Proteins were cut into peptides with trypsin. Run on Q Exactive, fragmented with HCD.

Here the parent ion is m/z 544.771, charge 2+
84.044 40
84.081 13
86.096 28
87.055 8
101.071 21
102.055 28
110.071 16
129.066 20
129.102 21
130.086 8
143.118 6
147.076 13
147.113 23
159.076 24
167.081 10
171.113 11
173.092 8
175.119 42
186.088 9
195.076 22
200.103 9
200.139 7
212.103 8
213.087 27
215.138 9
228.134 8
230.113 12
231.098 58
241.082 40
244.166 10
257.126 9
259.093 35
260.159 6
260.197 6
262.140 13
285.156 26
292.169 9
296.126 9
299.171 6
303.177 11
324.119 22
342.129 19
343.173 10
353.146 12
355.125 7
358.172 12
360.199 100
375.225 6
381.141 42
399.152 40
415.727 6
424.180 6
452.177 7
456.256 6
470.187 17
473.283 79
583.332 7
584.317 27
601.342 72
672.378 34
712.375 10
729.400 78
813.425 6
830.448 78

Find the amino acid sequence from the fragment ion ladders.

Charge 2+ and m/z 544.771 put the neutral mass of the precursor at 1087.527 Da.

y ions in order from the C-terminus, measured from water plus a proton (19.018):
y1 175.119: +156.101 = R
y2 303.177: +128.058 = Q
y3 360.199: +57.022 = G
y4 473.283: +113.084 = L/I
y5 601.342: +128.059 = Q
y6 672.378: +71.036 = A
y7 729.400: +57.022 = G
y8 830.448: +101.048 = T
Last y -> MH+ (whole peptide): 258.09 = a gap consistent with E + E

From these steps alone: <gap 258.09>TGAQLGQR. Leu and Ile weigh the same, so both are written L.

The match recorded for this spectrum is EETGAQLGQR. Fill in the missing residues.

The gap of 258.09 is EE, calculated 258.085.
Calculated mass 1087.526 Da; observed 1087.527 Da.

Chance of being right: 99%
Annotation: 84.044 (Imm-E-H2O), 86.096 (Imm-L/I), 101.071 (Imm-Q), 102.055 (a1), 129.066 (int(GA)), 143.118 (int(LG-CO)), 159.076 (int(TG)), 171.113 (int(LG)), 175.119 (y1), 186.088 (int(GQ)), 200.103 (int(AQ)), 212.103 (int(TGA-H2O)), 230.113 (int(TGA)), 231.098 (a2), 241.082 (b2-H2O), 257.126 (int(GAQ)), 259.093 (b2), 299.171 (int(QLG)), 303.177 (y2), 342.129 (b3-H2O), 343.173 (y3-NH3), 358.172 (int(TGAQ)), 360.199 (y3), 399.152 (b4-H2O), 415.727 (y8^2+), 456.256 (y4-NH3), 470.187 (b5-H2O), 473.283 (y4), 584.317 (y5-NH3), 601.342 (y5), 672.378 (y6), 712.375 (y7-NH3), 729.400 (y7), 813.425 (y8-NH3), 830.448 (y8)